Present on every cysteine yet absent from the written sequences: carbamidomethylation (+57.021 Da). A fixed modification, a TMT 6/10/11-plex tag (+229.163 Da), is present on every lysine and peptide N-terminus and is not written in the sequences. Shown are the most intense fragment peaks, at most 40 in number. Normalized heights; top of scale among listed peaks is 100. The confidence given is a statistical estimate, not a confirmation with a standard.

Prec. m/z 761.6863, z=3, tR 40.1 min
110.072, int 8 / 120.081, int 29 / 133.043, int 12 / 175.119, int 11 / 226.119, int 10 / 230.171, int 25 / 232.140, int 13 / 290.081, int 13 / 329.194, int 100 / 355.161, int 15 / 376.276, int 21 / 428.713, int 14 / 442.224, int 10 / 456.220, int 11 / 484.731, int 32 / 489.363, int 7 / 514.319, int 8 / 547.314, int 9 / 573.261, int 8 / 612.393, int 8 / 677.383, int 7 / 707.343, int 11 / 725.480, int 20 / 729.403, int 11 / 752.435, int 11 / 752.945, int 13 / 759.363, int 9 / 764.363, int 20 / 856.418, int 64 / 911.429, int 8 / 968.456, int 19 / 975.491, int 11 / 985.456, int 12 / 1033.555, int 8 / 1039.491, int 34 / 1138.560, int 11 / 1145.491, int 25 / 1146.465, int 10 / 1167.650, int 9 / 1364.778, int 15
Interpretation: GM(+15.99)LCGFGAVCEPSVEDPGR, probability 0.99
Mods: oxidation on M2
Elemental formula: C92[13C]4H152N25[15N]O32S3
Theoretical neutral mass: 2282.0333 Da
Error: +1.7 ppm
Matched intensity: 66%
Bond coverage: 14 of 18
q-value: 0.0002
From protein: Agrin (Agrn, P25304)
Residues: 69-87
Species: Rattus norvegicus
Observed mass: 2282.037 Da
Residues the ladder does not order: G1-L3, S13-V14, E15-D16
Fragment ions:
* 175.119 = y1
* 232.140 = y2
* 329.194 = y3
* 573.261 = y5
* 759.363 = y7
* 856.418 = y8
* 428.713 = y8++
* 985.456 = y9
* 1145.491 = y10
* 547.314 = b3
* 707.343 = b4
* 764.363 = b5
* 911.429 = b6
* 968.456 = b7
* 1039.491 = b8
* 1138.560 = b9
* 975.491 = b8-CH4SO
* 290.081 = int. CE
* 120.081 = immonium F
* 133.043 = immonium C(cam)
* 230.171 = cleaved tag

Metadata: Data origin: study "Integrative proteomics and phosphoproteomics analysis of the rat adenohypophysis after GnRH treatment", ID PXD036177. Derived from Rattus norvegicus. Recorded for this sample: material: adenohypophysis; multiplexed conditions: negative control and GnRH (gonadorelin) treated. Proteins were proteolysed with trypsin. The mass spectrometer used was Q Exactive HF, with HCD as the fragmentation method.